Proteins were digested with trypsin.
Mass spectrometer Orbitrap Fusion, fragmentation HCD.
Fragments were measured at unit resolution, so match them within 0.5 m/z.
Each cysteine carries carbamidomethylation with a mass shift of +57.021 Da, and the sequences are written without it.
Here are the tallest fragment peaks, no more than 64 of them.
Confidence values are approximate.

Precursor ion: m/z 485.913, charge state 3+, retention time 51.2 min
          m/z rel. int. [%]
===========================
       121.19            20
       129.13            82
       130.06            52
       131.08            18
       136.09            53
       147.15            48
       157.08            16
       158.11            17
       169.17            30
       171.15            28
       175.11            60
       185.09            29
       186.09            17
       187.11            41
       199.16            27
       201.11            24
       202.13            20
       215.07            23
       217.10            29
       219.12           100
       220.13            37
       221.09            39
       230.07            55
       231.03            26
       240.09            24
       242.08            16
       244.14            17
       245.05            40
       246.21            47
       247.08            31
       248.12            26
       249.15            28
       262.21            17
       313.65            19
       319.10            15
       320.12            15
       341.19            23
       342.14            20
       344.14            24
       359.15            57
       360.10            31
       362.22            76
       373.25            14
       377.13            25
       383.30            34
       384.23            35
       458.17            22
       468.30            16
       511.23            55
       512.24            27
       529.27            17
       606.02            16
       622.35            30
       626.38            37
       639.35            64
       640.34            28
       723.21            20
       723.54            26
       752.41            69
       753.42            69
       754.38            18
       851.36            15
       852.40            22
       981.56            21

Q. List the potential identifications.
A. VFNDEVLQQHAR
Reliability: 99%
Also possible: none

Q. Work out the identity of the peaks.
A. 157.08 is y1-18 | 158.11 is y1-17 | 175.11 is y1 | 219.12 is a2 | 246.21 is y2 | 383.30 is y3 | 458.17 is b4-18 | 511.23 is y4 | 606.02 is b10^2 | 639.35 is y5 | 640.34 is y5 isotope | 752.41 is y6 | 851.36 is y7

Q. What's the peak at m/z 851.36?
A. m/z 851.36: y7, the last 7 residues (VLQQHAR), charge 1+.

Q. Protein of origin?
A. Uncharacterized protein (AB1Y20_012243, A0AB34IP83), residues 2181 to 2192.

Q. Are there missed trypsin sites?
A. Zero.

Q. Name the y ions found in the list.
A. y1, y2, y3, y4, y5, y6 and y7.